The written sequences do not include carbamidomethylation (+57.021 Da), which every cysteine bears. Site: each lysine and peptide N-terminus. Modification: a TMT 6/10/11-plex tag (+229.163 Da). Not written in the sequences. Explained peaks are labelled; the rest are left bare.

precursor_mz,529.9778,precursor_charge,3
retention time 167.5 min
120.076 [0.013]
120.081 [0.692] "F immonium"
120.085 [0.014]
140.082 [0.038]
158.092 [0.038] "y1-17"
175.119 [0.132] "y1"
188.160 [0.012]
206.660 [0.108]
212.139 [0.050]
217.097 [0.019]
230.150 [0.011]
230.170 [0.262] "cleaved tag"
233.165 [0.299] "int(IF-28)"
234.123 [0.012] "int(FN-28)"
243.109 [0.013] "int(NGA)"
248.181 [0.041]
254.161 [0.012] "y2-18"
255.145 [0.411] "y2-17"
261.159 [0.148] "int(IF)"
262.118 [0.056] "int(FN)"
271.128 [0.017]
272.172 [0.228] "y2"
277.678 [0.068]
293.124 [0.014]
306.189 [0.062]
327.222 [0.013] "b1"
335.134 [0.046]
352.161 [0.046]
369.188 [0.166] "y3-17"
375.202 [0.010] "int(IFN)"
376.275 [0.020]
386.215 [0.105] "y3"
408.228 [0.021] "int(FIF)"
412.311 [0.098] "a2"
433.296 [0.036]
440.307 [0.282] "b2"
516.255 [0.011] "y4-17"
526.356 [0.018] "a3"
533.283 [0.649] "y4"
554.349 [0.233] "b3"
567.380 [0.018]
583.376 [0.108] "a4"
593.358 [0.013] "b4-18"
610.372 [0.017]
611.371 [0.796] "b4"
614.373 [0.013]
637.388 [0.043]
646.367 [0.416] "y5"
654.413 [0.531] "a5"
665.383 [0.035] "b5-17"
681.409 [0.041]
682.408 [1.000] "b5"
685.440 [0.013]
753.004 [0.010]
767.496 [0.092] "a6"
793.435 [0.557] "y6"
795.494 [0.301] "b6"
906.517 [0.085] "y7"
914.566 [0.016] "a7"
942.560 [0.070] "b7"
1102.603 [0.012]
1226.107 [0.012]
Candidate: PINGAIFIFNPR
How sure: 0.99
Also possible: none close
Formula: C73[13C]4H119N18[15N]O17
Error: -1.3 ppm
Intensity explained: 91%
Cleavages seen: 11 of 11
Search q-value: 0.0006
Organism: Homo sapiens
Stretches of unproven order: none

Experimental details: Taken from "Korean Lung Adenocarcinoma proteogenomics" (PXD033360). This one is from Homo sapiens. Experimental condition: material: lung tissue; clinical group: never-smoker lung adenocarcinoma without EGFR or ALK alteration; extract: tryptic peptides, high-pH reversed-phase fraction, global proteome; fraction: 4. enzyme=trypsin. MS/MS on Q Exactive, fragmentation by HCD.